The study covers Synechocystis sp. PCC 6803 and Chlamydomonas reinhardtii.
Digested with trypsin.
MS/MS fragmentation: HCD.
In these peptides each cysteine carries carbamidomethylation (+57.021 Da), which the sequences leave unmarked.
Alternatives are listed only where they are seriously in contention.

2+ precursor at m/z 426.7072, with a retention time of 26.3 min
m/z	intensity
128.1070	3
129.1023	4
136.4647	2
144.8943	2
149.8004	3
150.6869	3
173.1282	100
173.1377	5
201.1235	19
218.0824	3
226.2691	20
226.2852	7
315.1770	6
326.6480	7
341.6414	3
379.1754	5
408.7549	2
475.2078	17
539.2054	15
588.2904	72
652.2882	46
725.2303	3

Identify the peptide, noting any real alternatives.
TVLCM[+15.9949]GR (confidence 95%)

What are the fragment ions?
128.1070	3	?
129.1023	4	?
136.4647	2	?
144.8943	2	?
149.8004	3	?
150.6869	3	?
173.1282	100	a2
173.1377	5	?
201.1235	19	b2
218.0824	3	?
226.2691	20	?
226.2852	7	?
315.1770	6	y3-64
326.6480	7	y5(2+)
341.6414	3	?
379.1754	5	y3
408.7549	2	?
475.2078	17	y4-64
539.2054	15	y4
588.2904	72	y5-64
652.2882	46	y5
725.2303	3	?

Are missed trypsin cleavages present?
No missed sites.

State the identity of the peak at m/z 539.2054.
The peak at m/z 539.2054 is the ion y4, which here means the last 4 residues (CMGR), charge 1+.

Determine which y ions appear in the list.
y3, y4 and y5.